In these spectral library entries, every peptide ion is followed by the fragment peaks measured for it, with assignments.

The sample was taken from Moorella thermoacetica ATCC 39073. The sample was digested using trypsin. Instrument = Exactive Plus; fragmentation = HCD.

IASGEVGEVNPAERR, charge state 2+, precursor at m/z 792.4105
<peaks>
112.087 <17> imm R-NH3,
120.081 <18>,
129.102 <33>,
157.134 <26> a2,
175.119 <100> y1,
185.128 <40> b2,
274.103 <30> int SGE,
276.102 <23>,
331.219 <71> y2,
345.139 <21> int ASGE,
347.137 <24>,
409.244 <26>,
421.234 <20> y7^2+,
444.207 <16>,
458.223 <24> b5,
514.267 <18> y9^2+,
548.272 <24>,
563.802 <73> y10^2+,
611.325 <40> y5-NH3,
628.347 <29> y5,
629.333 <17>,
654.821 <26>,
656.829 <17> y12^2+,
700.347 <45> y13^2+,
725.367 <43> y6-NH3,
735.869 <23> y14^2+,
743.361 <18> b8,
760.386 <75>,
775.406 <19>,
783.402 <54> precursor-H2O^2+,
784.391 <45>,
824.436 <25> y7-NH3,
841.460 <24> y7,
1010.502 <59> y9-NH3,
1027.529 <23> y9,
1109.566 <20> y10-NH3,
1382.670 <19> y13-NH3,
1409.704 <24> b14,
1410.689 <20>,
1427.707 <20>
</peaks>
Conf.: secure, 99%

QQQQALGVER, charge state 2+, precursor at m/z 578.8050
<peaks>
84.045 <29> imm E-H2O,
84.081 <44>,
86.097 <81> imm L/I,
91.058 <17>,
101.071 <34> a1,
110.071 <37>,
129.066 <18>,
129.102 <77>,
130.086 <21>,
136.076 <18>,
143.118 <27> int LG-CO,
146.092 <22>,
147.113 <28>,
167.055 <19>,
171.112 <15> int LG,
175.119 <56> y1,
204.134 <17>,
212.103 <13>,
239.092 <19>,
239.115 <27> b2-H2O,
240.097 <51> b2-NH3,
257.124 <18> b2,
285.010 <13>,
299.062 <16>,
304.161 <15> y2,
355.069 <32>,
356.070 <36>,
357.068 <21>,
368.156 <27> b3-NH3,
459.255 <28>,
460.253 <77> y4,
472.244 <16>,
546.304 <14>,
561.289 <29>,
567.252 <13> b5-NH3,
569.801 <100> precursor-H2O^2+,
573.336 <32> y5,
644.373 <46> y6,
772.431 <36> y7,
900.492 <39> y8
</peaks>
Conf.: secure, 99%

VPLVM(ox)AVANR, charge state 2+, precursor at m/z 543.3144
<peaks>
84.045 <7>,
84.082 <24>,
86.097 <100> imm L/I,
102.056 <8>,
110.072 <10>,
120.081 <20>,
129.103 <30>,
136.076 <17>,
144.066 <7>,
147.113 <8>,
169.134 <15> a2,
173.129 <15>,
175.119 <22> y1,
183.150 <22>,
187.145 <8>,
189.087 <6>,
197.129 <22> b2,
199.181 <39>,
201.124 <8>,
211.145 <24>,
215.139 <6>,
227.103 <14>,
227.176 <12>,
310.213 <16> b3,
360.199 <8> y3,
438.222 <15>,
455.214 <9>,
459.271 <6> y4,
461.779 <8> y9-CH4SO^2+,
486.305 <40>,
493.777 <40> y9^2+,
530.306 <14> y5,
613.344 <18> y6-CH4SO,
677.341 <17> y6,
712.412 <14> y7-CH4SO,
730.374 <8>,
776.410 <16> y7,
825.496 <10> y8-CH4SO,
859.417 <23>,
889.494 <8> y8
</peaks>
Conf.: probable, 90%